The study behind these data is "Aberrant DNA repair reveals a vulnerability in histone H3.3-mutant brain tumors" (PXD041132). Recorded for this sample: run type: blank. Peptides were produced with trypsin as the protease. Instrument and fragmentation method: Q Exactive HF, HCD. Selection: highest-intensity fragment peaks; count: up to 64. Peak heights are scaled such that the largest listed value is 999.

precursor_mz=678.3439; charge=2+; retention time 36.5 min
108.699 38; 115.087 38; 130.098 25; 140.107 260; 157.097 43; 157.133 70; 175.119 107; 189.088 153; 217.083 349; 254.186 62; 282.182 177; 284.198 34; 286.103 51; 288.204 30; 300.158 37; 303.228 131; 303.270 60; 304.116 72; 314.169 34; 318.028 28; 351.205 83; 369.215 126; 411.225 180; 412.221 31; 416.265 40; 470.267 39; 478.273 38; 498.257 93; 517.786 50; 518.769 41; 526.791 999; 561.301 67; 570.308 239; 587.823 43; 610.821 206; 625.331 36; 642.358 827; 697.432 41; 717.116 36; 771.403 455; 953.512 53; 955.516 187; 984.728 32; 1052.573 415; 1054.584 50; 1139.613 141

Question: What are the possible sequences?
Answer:
- SESPK[+56.0262]EPEQLR [probable]

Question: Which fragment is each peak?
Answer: 175.119 [y1 +R] | 288.204 [y2 +L] | 416.265 [y3 +Q] | 642.358 [y5 +PE] | 771.403 [y6 +E] | 955.516 [y7 +K[+56.0262]] | 1052.573 [y8 +P] | 526.791 [y8^2+] | 1139.613 [y9 +S] | 570.308 [y9^2+] | 217.083 [b2 +SE] | 304.116 [b3 +S] | 625.331 [y5-NH3] | 517.786 [y8-H2O^2+] | 561.301 [y9-H2O^2+] | 286.103 [b3-H2O] | 189.088 [a2] | 254.186 [int(PK[+56.0262]-CO)] | 282.182 [int(PK[+56.0262])] | 314.169 [int(K[+56.0262]E)] | 351.205 [int(SPK[+56.0262]-H2O)] | 369.215 [int(SPK[+56.0262])] | 411.225 [int(PK[+56.0262]E)] | 498.257 [int(ESPK[+56.0262])]

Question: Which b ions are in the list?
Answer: b2 and b3.

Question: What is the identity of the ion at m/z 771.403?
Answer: Peak m/z 771.403 -> y6: the last 6 residues (EPEQLR), charge 1+.